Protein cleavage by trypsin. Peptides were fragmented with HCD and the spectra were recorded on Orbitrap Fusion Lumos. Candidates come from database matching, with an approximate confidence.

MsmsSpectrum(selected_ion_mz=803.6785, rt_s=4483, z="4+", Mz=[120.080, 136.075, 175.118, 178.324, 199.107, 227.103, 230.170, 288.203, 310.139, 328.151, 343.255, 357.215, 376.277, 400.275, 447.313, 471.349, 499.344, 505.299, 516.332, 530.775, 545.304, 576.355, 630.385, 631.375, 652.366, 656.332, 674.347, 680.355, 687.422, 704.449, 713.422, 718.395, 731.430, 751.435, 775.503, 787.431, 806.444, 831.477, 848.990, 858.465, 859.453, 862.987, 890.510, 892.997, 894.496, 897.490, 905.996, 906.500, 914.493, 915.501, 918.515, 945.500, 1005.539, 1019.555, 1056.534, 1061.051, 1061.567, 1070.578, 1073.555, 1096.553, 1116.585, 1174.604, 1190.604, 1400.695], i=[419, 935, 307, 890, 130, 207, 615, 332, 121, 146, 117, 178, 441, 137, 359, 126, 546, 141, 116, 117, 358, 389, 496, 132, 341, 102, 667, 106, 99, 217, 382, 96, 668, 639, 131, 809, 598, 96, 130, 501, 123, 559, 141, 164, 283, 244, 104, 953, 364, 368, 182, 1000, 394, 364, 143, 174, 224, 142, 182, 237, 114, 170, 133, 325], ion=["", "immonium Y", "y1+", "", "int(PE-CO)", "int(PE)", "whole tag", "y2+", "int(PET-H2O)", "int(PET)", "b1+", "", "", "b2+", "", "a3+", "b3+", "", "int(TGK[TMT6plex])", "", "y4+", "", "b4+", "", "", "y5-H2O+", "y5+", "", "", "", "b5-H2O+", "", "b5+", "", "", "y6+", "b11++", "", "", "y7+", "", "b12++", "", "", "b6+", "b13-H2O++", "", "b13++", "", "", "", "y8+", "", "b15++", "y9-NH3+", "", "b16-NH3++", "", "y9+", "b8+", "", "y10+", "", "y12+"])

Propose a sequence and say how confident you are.
[TMT6plex]-LGVMTYSDTGK[TMT6plex]LSPETQSAIEQEIR
How sure: confident

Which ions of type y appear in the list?
y1, y2, y4, y5, y6, y7, y8, y9, y10 and y12.

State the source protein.
ATP-dependent zinc metalloprotease YME1L1 (YME1L1, Q96TA2), residues 698 to 722.

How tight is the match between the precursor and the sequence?
Theoretical m/z = 803.6785, thus error = 0.0 ppm.